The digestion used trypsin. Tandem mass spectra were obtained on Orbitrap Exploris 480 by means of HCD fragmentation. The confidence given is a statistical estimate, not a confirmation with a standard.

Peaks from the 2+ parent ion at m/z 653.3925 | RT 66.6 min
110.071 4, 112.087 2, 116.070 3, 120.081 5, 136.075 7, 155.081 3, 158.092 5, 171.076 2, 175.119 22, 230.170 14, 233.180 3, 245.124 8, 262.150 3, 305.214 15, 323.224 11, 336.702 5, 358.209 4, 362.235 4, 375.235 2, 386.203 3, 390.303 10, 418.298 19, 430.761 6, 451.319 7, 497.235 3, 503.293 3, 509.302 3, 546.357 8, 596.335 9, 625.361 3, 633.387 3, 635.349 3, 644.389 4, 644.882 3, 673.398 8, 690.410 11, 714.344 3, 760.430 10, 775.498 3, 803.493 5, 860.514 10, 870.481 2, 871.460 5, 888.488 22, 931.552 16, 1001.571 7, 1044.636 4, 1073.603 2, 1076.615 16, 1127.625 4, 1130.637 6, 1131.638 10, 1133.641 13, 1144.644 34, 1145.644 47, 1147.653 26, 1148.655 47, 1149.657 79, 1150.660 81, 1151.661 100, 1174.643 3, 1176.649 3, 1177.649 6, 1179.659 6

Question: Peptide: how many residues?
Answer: 10 residues.

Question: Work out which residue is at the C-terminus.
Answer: Residue: arginine (R).

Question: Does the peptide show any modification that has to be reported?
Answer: Yes: a TMTpro tag on the N-terminus.

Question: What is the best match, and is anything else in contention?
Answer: (+304.21)-IQSGLGALSR
Probability: 99%
Alternative assignments: n/a

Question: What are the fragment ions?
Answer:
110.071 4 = unassigned, 112.087 2 = imm R-NH3, 116.070 3 = unassigned, 120.081 5 = unassigned, 136.075 7 = unassigned, 155.081 3 = unassigned, 158.092 5 = y1-NH3, 171.076 2 = unassigned, 175.119 22 = y1, 230.170 14 = unassigned, 233.180 3 = unassigned, 245.124 8 = y2-NH3, 262.150 3 = y2, 305.214 15 = whole tag, 323.224 11 = unassigned, 336.702 5 = unassigned, 358.209 4 = y3-NH3, 362.235 4 = unassigned, 375.235 2 = y3, 386.203 3 = int QSGL, 390.303 10 = a1, 418.298 19 = b1, 430.761 6 = unassigned, 451.319 7 = unassigned, 497.235 3 = unassigned, 503.293 3 = y5, 509.302 3 = unassigned, 546.357 8 = b2, 596.335 9 = unassigned, 625.361 3 = unassigned, 633.387 3 = b3, 635.349 3 = unassigned, 644.389 4 = precursor-H2O^2+, 644.882 3 = precursor-NH3^2+, 673.398 8 = y7, 690.410 11 = b4, 714.344 3 = unassigned, 760.430 10 = y8, 775.498 3 = a5, 803.493 5 = b5, 860.514 10 = b6, 870.481 2 = y9-H2O, 871.460 5 = y9-NH3, 888.488 22 = y9, 931.552 16 = b7, 1001.571 7 = unassigned, 1044.636 4 = b8, 1073.603 2 = unassigned, 1076.615 16 = unassigned, 1127.625 4 = unassigned, 1130.637 6 = unassigned, 1131.638 10 = unassigned, 1133.641 13 = unassigned, 1144.644 34 = unassigned, 1145.644 47 = unassigned, 1147.653 26 = unassigned, 1148.655 47 = unassigned, 1149.657 79 = unassigned, 1150.660 81 = unassigned, 1151.661 100 = unassigned, 1174.643 3 = unassigned, 1176.649 3 = unassigned, 1177.649 6 = unassigned, 1179.659 6 = unassigned